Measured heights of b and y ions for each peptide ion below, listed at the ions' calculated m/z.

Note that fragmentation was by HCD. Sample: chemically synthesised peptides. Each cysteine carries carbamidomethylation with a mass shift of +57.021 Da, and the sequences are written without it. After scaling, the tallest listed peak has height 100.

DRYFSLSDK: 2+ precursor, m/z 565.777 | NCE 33
	147.113 [100] y1
	262.140 [71] y2
	272.135 [14] b2
	335.153 [4] b5++
	349.172 [61] y3
	435.199 [8] b3
	462.256 [8] y4
	508.264 [93] y8++
	549.288 [14] y5
	582.267 [16] b4
	669.299 [38] b5
	696.356 [8] y6
	782.383 [35] b6
	859.420 [10] y7
	869.415 [35] b7
	984.442 [54] b8

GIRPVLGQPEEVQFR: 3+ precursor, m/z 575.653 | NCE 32
	171.113 [4] b2
	175.119 [9] y1
	318.713 [5] b6++
	322.187 [8] y2
	327.214 [15] b3
	347.224 [11] b7++
	411.253 [7] b8++
	450.246 [16] y3
	452.730 [74] y7++
	459.780 [1] b9++
	523.335 [37] b5
	549.314 [24] y4
	636.419 [48] b6
	678.357 [48] y5
	693.441 [35] b7
	807.400 [33] y6
	821.499 [67] b8
	904.452 [100] y7
	1089.532 [1] y9

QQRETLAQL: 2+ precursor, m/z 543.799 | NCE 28
	132.102 [21] y1
	257.124 [2] b2
	260.160 [22] y2
	322.162 [6] b5++
	331.198 [6] y3
	378.704 [15] b6++
	413.226 [2] b3
	414.222 [21] b7++
	478.251 [18] b8++
	542.268 [3] b4
	643.316 [14] b5
	756.400 [43] b6
	827.437 [100] b7
	830.473 [5] y7
	955.496 [18] b8
	958.532 [2] y8

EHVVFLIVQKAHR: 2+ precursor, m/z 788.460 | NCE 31
	175.119 [18] y1
	267.109 [89] b2
	312.178 [11] y2
	366.177 [100] b3
	383.215 [11] y3
	465.246 [31] b4
	511.310 [13] y4
	556.340 [3] y9++
	605.875 [5] y10++
	612.314 [20] b5
	639.369 [17] y5
	655.409 [11] y11++
	723.938 [12] y12++
	725.398 [26] b6
	738.437 [43] y6
	838.482 [10] b7
	851.521 [50] y7
	937.551 [7] b8
	964.605 [52] y8
	1065.609 [2] b9
	1111.673 [90] y9
	1193.704 [5] b10
	1210.742 [81] y10
	1264.741 [4] b11
	1309.810 [38] y11

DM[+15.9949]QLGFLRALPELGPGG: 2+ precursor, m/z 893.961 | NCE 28
	230.114 [80] y3
	263.070 [6] b2
	287.135 [57] y4
	391.128 [15] b3
	400.219 [21] y5
	504.212 [8] b4
	524.766 [2] b9++
	529.262 [1] y6
	561.234 [2] b5
	581.308 [3] b10++
	626.314 [100] y7
	629.834 [1] b11++
	694.356 [5] b12++
	708.302 [2] b6
	739.398 [4] y8
	750.898 [5] b13++
	762.930 [1] y15++
	779.408 [8] b14++
	810.436 [1] y9
	821.386 [2] b7
	827.935 [2] b15++
	856.445 [2] b16++
	966.537 [8] y10
	977.487 [4] b8
	1048.524 [5] b9
	1079.621 [6] y11
	1161.609 [75] b10
	1226.689 [3] y12
	1283.711 [13] y13
	1387.704 [10] b12
	1396.795 [2] y14
	1500.788 [10] b13
	1557.809 [7] b14

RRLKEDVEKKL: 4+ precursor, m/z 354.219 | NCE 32
	132.102 [4] y1
	157.108 [2] b2++
	260.197 [15] y2
	266.824 [15] b6+++
	277.698 [6] b4++
	308.705 [4] y5++
	342.219 [10] b5++
	388.292 [8] y3
	399.733 [100] b6++
	426.294 [2] b3
	428.258 [6] b10+++
	449.267 [9] b7++
	513.788 [16] b8++
	517.334 [6] y4
	577.836 [12] b9++
	798.458 [1] b6

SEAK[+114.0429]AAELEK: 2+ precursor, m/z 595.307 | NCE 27
	147.113 [19] y1
	217.082 [51] b2
	276.155 [15] y2
	288.119 [12] b3
	389.239 [18] y3
	401.190 [3] b7++
	451.751 [17] y7++
	487.269 [100] y8++
	518.282 [17] y4
	530.257 [22] b4
	551.791 [6] y9++
	589.319 [34] y5
	601.294 [10] b5
	660.356 [98] y6
	672.331 [6] b6
	801.374 [11] b7
	902.494 [40] y7
	914.458 [7] b8
	973.531 [65] y8
	1043.500 [13] b9

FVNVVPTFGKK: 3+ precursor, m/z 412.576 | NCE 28
	147.113 [3] y1
	240.152 [2] y4++
	247.144 [16] b2
	275.208 [2] y2
	332.229 [8] y3
	339.203 [22] y6++
	361.187 [38] b3
	388.737 [4] y7++
	460.255 [25] b4
	479.298 [14] y4
	495.293 [5] y9++
	544.827 [2] y10++
	559.324 [3] b5
	580.345 [13] y5
	677.398 [100] y6
	776.466 [29] y7
	875.535 [3] y8

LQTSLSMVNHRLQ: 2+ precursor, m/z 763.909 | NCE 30
	147.076 [15] y1
	242.150 [89] b2
	260.160 [6] y2
	343.198 [23] b3
	416.262 [23] y3
	430.230 [11] b4
	449.240 [2] y7++
	492.756 [9] y8++
	543.314 [9] b5
	549.298 [6] y9++
	553.320 [23] y4
	592.814 [19] y10++
	630.346 [2] b6
	634.332 [26] b11++
	643.338 [55] y11++
	667.363 [51] y5
	690.874 [15] b12++
	707.367 [17] y12++
	761.386 [4] b7
	766.432 [38] y6
	897.472 [36] y7
	984.504 [100] y8
	1097.588 [28] y9
	1111.556 [4] b10
	1184.620 [40] y10
	1267.658 [4] b11
	1285.668 [77] y11

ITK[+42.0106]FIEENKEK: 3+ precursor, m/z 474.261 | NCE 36
	147.113 [25] y1
	215.139 [22] b2
	259.650 [6] y4++
	276.155 [29] y2
	385.245 [30] b3
	388.693 [2] y6++
	404.250 [36] y3
	445.235 [7] y7++
	518.293 [51] y4
	518.769 [7] y8++
	532.313 [22] b4
	603.822 [19] y9++
	647.336 [56] y5
	654.346 [6] y10++
	776.378 [97] y6
	889.463 [83] y7
	1036.531 [100] y8
	1206.636 [3] y9